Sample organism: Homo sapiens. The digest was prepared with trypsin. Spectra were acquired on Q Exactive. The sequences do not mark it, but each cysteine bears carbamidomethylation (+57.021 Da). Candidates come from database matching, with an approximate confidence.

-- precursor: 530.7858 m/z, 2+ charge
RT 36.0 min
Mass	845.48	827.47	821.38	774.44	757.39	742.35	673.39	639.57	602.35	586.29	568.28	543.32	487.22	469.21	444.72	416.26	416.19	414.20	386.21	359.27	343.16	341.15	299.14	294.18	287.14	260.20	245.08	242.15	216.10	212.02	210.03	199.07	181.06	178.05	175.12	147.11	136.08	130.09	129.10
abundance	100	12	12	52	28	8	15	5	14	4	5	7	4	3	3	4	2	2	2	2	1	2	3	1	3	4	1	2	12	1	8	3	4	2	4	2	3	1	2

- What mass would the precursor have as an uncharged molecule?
  The neutral mass is 1059.557 Da, from (m/z − 1.00728) × 2.

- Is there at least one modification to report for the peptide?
  No reportable modification.

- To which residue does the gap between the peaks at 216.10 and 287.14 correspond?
  The gap comes to 71.04. The residue that fits is alanine (A), residue mass 71.04.

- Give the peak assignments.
  129.10 y1-H2O+ | 130.09 y1-NH3+ | 147.11 y1+ | 199.07 b2-NH3+ | 216.10 b2+ | 260.20 y2+ | 287.14 b3+ | 343.16 internal AGDV | 359.27 y3+ | 602.35 y6+ | 673.39 y7+ | 774.44 y8+ | 827.47 y9-H2O+ | 845.48 y9+

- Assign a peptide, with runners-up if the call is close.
  SQATAAGDVIK (confidence 99%)

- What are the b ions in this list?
  b2 and b3.